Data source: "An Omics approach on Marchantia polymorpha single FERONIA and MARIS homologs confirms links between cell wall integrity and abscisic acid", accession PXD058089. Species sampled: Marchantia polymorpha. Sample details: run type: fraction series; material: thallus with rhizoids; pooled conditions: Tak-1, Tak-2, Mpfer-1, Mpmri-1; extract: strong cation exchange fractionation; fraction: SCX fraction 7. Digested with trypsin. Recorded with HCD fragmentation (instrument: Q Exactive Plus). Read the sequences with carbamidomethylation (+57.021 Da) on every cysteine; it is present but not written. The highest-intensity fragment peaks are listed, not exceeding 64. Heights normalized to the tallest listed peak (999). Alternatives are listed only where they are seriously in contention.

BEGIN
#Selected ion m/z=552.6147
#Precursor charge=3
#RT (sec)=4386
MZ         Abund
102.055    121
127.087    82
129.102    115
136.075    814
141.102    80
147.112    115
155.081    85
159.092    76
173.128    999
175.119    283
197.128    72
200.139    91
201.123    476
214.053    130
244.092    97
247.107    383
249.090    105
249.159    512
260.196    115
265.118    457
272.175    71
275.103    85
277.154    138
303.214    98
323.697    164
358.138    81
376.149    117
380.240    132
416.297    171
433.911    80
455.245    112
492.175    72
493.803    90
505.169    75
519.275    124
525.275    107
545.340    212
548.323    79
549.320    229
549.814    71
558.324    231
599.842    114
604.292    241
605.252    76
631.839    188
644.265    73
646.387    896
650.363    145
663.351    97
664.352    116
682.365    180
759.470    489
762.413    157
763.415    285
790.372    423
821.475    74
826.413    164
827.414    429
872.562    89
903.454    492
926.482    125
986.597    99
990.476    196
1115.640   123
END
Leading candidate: EYTM[Oxidation]ENILTELKR (very strong)
PTMs: oxidation on M4
Chemical formula: C71H118N18O25S
Theoretical neutral mass: 1654.8236 Da
Matched intensity: 47%
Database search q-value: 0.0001
From protein: UBC core domain-containing protein (AXG93_815s1350, A0A176W208)
Residues: 113-125
Species: Marchantia polymorpha
Peak assignments: 646.387 y5, 136.075 imm(Y), 759.470 y6, 265.118 a2, 175.119 y1, 558.324 y9 2+, 549.320 y9-H2O 2+, 545.340 y4, 631.839 y10 2+, 682.365 y11 2+, 416.297 y3, 323.697 y5 2+, 650.363 y11-CH4SO 2+, 380.240 y6 2+, 1115.640 y9, 102.055 a1, 376.149 b3-H2O, 599.842 y10-CH4SO 2+, 455.245 y11 3+, 249.090 int. TM[Oxidation], 986.597 y8, 303.214 y2, 244.092 int. EN, 200.139 y3-NH3 2+, 493.803 y8 2+, 872.562 y7, 275.103 b2-H2O, 492.175 int. TM[Oxidation]EN, 549.814 y9-NH3 2+